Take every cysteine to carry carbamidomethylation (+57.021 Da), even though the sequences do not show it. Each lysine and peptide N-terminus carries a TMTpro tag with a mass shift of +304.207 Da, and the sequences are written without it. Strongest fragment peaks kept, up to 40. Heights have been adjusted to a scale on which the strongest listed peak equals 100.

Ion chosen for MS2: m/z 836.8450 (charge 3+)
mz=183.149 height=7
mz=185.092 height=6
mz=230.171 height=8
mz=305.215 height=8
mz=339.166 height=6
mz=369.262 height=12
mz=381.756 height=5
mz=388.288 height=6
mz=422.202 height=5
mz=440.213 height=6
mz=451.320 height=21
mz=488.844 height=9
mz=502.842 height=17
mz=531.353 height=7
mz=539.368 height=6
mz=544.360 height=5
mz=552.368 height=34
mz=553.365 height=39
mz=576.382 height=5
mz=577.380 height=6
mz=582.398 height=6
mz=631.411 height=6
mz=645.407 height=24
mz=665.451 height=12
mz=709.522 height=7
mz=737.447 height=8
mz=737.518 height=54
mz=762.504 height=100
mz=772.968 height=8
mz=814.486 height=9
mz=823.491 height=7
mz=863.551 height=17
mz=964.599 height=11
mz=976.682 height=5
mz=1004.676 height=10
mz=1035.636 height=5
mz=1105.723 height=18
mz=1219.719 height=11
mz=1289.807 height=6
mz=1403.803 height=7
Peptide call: KPGLTPSPSATTPLTK
Est. probability: 0.99
Modifications: only the fixed ones
Bonds covered: 11 of 15
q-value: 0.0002
Stretches of unproven order: P2-L4, P6-S7, P8-S9
Peak annotations:
451.32 y(1)
552.37 y(2)
665.45 y(3)
762.50 y(4)
381.76 y(4) 2+
863.55 y(5)
964.60 y(6)
1035.64 y(7)
1219.72 y(9)
1403.80 y(11)
737.52 b(1)
369.26 b(1) 2+
1004.68 b(4)
502.84 b(4) 2+
1105.72 b(5)
553.37 b(5) 2+
1289.81 b(7)
645.41 b(7) 2+
737.45 b(9) 2+
772.97 b(10) 2+
823.49 b(11) 2+
544.36 b(5)-H2O 2+
814.49 b(11)-H2O 2+
709.52 a(1)
976.68 a(4)
185.09 int(PS)
440.21 int(PSPSA)
305.22 whole tag

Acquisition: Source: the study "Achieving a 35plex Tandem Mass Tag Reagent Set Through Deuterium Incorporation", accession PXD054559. The sample was prepared from Homo sapiens. Conditions of this sample: material: cells. The digestion used trypsin. Fragmentation = HCD.